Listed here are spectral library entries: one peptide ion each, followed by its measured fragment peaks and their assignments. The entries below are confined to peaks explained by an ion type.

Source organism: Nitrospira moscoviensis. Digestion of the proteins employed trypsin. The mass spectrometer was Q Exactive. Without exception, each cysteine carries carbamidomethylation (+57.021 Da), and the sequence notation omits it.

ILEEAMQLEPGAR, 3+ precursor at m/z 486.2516
101.071   18 Q immonium
102.055   20 E immonium
104.053   17 M immonium
155.081   7 int. PG
175.118   21 y1
199.180   10 a2
200.618   13 y4++
215.137   8 int. LE-CO
243.133   11 int. LE
260.104   5 int. MQ
303.176   11 y3
330.126   9 int. EEA
383.201   14 y4-NH3
400.228   100 y4
443.212   10 int. LEEA
511.258   10 y5-H2O
528.301   6 a5
529.265   12 y5
556.294   7 b5
642.349   18 y6
Assignment confidence: very high

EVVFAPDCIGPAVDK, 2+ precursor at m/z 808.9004
120.081   100 F immonium
129.101   27 y1-H2O
130.085   15 y1-NH3
147.112   17 y1
171.112   21 int. IG
201.123   70 a2
211.108   14 b2-H2O
213.086   22 int. PD
219.148   15 int. VF-CO
229.117   98 b2
247.143   28 int. VF
310.176   26 b3-H2O
328.186   37 b3
373.116   21 int. PDC
529.297   35 y5
586.318   67 y6
1071.513   77 y10
1142.554   22 y11
Assignment confidence: very high

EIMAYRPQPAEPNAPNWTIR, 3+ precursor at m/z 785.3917
169.096   15 int. PA
175.117   26 y1
212.102   38 int. PN
215.138   100 a2
243.132   24 b2
283.139   19 int. PNA
298.139   12 int. PAE
389.247   11 y3
393.715   17 y6++
575.335   11 y4
747.356   12 b6-NH3
840.445   12 y7-NH3
857.457   18 y7
971.487   30 y8
989.496   19 b8
991.002   22 y17++
1056.519   39 y18++
1068.555   65 y9
1197.589   12 y10
1268.609   13 b11-H2O
1286.603   20 b11
Assignment confidence: very high

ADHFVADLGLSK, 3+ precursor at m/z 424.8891
88.039   14 D immonium
110.071   42 H immonium
120.080   76 F immonium
129.102   76 y1-H2O
130.085   23 y1-NH3
143.117   31 int. VA-CO
147.112   47 y1
171.113   14 int. VA
187.070   12 b2
201.121   22 int. LS
216.133   22 y2-H2O
234.143   100 y2
253.092   12 int. DH
286.136   15 int. VAD
306.117   18 b3-H2O
324.128   66 b3
347.228   17 y3
400.159   9 int. DHF
404.248   81 y4
443.201   24 a4
471.192   46 b4
517.333   23 y5
570.264   40 b5
632.358   18 y6
756.326   19 b7
Assignment confidence: very high

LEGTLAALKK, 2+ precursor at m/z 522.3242
84.081   8 K-NH3 immonium
86.097   100 L/I immonium
102.055   9 E immonium
129.102   25 y1-H2O
130.086   4 y1-NH3
147.112   9 y1
215.138   58 a2
242.184   6 int. LK
243.133   25 b2
256.165   4 int. LAA
257.195   3 y2-H2O
275.206   12 y2
300.154   2 b3
343.196   3 int. GTLA
383.191   3 b4-H2O
388.290   6 y3
401.260   2 y8++
456.778   4 y9-H2O++
459.326   6 y4
530.364   9 y5
643.448   6 y6
744.492   3 y7
801.515   27 y8
912.544   4 y9-H2O
930.555   8 y9
Assignment confidence: very high